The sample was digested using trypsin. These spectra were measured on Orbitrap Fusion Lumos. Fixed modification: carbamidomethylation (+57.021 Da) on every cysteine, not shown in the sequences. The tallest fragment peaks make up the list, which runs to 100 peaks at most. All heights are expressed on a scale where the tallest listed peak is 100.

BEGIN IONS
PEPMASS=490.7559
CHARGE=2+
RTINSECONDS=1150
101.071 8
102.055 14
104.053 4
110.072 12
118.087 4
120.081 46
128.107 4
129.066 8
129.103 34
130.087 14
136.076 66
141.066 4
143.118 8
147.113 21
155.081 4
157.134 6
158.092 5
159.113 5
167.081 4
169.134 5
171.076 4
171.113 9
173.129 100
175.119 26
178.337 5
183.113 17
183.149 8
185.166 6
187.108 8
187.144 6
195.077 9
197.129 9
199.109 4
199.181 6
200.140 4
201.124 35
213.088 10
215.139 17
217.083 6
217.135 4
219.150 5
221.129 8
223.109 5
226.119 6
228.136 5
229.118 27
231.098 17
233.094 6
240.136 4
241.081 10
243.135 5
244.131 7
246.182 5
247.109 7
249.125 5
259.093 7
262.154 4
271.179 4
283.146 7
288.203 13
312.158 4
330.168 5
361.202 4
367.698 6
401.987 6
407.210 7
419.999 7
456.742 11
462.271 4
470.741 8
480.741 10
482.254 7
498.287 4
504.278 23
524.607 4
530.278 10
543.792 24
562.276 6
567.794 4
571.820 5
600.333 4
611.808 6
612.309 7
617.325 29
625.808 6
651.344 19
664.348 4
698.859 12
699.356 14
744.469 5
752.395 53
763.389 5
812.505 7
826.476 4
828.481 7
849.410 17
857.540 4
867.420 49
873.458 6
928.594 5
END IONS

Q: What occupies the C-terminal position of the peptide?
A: Residue: arginine (R).

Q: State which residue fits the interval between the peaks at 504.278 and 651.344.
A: A difference of 147.066 is observed; it matches phenylalanine (F), residue mass 147.068.

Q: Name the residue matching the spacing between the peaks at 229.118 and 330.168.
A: Gap of 101.050 observed, consistent with residue mass 101.048 for threonine (T).

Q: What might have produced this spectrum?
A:
1. IDTFSELR, probability 0.99

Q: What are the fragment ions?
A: 752.395 = y6, 867.420 = y7, 120.081 = imm F, 201.124 = a2, 229.118 = b2, 175.119 = y1, 504.278 = y4, 651.344 = y5, 849.410 = y7-H2O, 102.055 = imm E, 288.203 = y2, 244.131 = y4-NH3²⁺, 367.698 = y6-H2O²⁺, 330.168 = b3, 158.092 = y1-NH3, 271.179 = y2-NH3, 312.158 = b3-H2O

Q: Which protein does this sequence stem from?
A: peptidase Do (VC_0566, Q9KUF5), residues 323 to 330.

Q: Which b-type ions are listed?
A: b2 and b3.

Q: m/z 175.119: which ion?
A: Peak m/z 175.119 -> y1: the last residue (R), charge 1+.